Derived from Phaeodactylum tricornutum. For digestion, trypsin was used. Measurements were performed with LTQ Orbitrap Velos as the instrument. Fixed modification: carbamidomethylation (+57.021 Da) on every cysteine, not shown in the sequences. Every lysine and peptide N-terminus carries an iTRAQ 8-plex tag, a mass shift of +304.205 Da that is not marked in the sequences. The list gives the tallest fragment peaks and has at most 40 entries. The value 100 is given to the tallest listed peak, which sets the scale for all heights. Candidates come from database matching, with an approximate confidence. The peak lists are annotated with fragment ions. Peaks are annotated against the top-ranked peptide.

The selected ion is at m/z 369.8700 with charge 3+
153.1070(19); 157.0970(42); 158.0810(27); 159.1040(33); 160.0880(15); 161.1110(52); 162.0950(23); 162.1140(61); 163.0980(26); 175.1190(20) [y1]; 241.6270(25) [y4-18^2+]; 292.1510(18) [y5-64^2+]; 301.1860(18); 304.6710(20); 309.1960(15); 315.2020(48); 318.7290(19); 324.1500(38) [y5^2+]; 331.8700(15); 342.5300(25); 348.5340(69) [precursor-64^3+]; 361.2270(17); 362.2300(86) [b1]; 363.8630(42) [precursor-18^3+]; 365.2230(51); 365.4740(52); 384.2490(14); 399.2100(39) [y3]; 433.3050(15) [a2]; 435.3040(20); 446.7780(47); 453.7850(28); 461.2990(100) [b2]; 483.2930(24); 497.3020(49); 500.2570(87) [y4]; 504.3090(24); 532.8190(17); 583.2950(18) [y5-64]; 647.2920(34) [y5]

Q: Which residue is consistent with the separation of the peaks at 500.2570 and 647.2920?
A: Observed difference: 147.0350. Matching residue: methionine (M) with oxidation. Residue mass: 147.0354.

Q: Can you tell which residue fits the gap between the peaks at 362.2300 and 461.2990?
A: Gap of 99.0690 observed, consistent with residue mass 99.0684 for valine (V).

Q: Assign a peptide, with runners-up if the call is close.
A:
#1 GVM[Oxidation]TSHR (0.98)

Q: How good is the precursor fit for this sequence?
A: Theory gives m/z 369.8676; the error is then +6.5 ppm.

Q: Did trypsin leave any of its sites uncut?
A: Missed cleavages: none.

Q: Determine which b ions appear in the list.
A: b1 and b2.

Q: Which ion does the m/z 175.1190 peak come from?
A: m/z: 175.1190 | Ion: y1 | Description: the last residue (R), charge 1+